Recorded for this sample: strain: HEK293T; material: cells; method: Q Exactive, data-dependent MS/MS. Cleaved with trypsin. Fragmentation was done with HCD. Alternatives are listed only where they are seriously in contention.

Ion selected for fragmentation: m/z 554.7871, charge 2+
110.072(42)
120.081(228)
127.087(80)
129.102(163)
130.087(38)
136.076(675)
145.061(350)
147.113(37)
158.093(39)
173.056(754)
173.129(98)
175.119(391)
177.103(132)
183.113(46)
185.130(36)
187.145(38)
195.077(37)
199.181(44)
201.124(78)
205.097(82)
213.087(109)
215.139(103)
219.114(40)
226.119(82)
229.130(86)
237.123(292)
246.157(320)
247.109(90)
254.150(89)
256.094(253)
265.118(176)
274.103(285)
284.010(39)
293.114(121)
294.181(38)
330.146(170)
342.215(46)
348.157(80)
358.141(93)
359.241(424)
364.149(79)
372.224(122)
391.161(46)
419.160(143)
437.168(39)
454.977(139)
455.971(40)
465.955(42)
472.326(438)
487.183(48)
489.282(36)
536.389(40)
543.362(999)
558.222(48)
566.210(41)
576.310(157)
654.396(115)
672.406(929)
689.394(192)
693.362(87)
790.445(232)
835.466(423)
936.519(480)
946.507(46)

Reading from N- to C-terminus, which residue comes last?
Arginine (R)

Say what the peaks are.
immonium Y at 136.076, a1 at 145.061, y1-NH3 at 158.093, b1 at 173.056, y1 at 175.119, int AL at 185.130, y2-NH3 at 229.130, int TY-CO at 237.123, y2 at 246.157, int TY-H2O at 247.109, b2-H2O at 256.094, int TY at 265.118, b2 at 274.103, int YE at 293.114, y3-NH3 at 342.215, y3 at 359.241, int YEA at 364.149, b3-H2O at 419.160, b3 at 437.168, y4 at 472.326, y5 at 543.362, b4 at 566.210, y6-H2O at 654.396, y6 at 672.406, y7 at 835.466, y8 at 936.519

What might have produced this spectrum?
1. [+43.0058]-ETYEALLAR [near certain]